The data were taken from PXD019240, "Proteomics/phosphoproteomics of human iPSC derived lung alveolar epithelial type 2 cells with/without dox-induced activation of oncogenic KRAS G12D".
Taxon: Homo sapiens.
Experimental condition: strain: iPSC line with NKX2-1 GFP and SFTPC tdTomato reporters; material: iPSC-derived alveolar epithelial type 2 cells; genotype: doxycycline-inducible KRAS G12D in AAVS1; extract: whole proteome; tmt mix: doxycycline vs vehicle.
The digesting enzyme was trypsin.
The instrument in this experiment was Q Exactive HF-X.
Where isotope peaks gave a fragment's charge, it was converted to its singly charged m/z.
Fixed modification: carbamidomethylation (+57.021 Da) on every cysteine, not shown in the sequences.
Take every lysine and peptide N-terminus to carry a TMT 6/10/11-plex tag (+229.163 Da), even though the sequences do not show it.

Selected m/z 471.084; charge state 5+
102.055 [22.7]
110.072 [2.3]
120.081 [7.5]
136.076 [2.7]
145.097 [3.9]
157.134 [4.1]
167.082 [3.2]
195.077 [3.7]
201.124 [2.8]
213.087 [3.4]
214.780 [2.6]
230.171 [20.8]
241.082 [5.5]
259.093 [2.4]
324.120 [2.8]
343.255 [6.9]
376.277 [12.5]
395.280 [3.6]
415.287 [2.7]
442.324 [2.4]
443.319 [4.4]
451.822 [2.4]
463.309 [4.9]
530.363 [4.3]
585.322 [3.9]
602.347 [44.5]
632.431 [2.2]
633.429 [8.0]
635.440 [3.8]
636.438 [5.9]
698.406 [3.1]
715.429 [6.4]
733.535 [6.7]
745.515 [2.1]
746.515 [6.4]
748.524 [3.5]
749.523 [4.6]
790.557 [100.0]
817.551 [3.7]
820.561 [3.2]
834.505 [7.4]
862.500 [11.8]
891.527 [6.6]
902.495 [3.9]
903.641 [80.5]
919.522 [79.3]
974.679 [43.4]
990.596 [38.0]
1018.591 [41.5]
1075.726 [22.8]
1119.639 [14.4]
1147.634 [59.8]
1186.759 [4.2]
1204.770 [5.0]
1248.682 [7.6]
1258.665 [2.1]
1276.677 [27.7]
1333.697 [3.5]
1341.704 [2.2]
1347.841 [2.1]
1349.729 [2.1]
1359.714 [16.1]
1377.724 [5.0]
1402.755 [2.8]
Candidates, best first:
* RTDIFGVEETAIGKK [0.99]
Formula: C97[13C]12H182N23[15N]3O30 | Calculated mass: 2350.3829 Da | Share of listed intensity explained: 86% | Cleavages seen: 12 of 14 | Taxon: Homo sapiens | Neutral mass: 2350.384 Da
Peak assignments:
y1 376.277
y2 733.535
y3 790.557
y4 903.641
y5 974.679
y6 1075.726
y7 1204.770
b3 602.347
b4 715.429
b5 862.500
b6 919.522
b7 1018.591
b8 1147.634
b9 1276.677
b10 1377.724
y7-H2O 1186.759
b3-NH3 585.322
b4-NH3 698.406
b6-NH3 902.495
b9-H2O 1258.665
b10-H2O 1359.714
a5 834.505
a6 891.527
a7 990.596
a8 1119.639
a9 1248.682
a10 1349.729
internal EE-H2O 241.082
internal EE 259.093
internal GK 415.287
immonium E 102.055
immonium F 120.081
intact tag 230.171